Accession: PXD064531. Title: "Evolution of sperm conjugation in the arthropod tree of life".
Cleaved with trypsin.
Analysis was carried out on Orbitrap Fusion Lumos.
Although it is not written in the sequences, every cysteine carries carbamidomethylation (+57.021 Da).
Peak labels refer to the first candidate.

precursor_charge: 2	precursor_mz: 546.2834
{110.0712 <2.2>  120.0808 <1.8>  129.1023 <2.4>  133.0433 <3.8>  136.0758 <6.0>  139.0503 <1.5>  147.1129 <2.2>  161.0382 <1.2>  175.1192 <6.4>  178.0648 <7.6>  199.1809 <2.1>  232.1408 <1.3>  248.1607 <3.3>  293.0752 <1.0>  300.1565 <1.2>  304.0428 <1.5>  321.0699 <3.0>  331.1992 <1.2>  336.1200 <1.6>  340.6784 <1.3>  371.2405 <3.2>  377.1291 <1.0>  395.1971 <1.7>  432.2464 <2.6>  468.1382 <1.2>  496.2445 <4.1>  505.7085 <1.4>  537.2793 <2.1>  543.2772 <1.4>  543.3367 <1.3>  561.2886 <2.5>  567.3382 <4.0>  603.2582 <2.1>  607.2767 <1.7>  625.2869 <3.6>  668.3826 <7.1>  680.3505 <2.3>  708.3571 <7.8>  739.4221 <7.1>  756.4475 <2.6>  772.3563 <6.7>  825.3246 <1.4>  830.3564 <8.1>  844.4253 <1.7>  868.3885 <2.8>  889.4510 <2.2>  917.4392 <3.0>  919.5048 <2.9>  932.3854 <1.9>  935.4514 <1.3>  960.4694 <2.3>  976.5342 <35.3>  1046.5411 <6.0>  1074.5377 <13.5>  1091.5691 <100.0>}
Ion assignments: y1 +R = 175.12; y3 +PV = 371.24; y7 = 756.45; y8 +Y = 919.50; y9 +G = 976.53; b3 +N[Deamidated]GY = 336.12; y5-NH3 = 567.34; y6-NH3 = 668.38; y7-NH3 = 739.42; precursor-H2O++ = 537.28; imm. Y = 136.08
Hits:
- N[Deamidated]GYATGRPVR: almost certain
Elemental formula: C46H74N16O15
Intensity explained: 26%
Protein match: Cytosol aminopeptidase domain-containing protein (g.27273, A0A1B6GLC1)
Measured neutral mass: 1090.552 Da
Order not shown by the fragments: A4-R7, P8-V9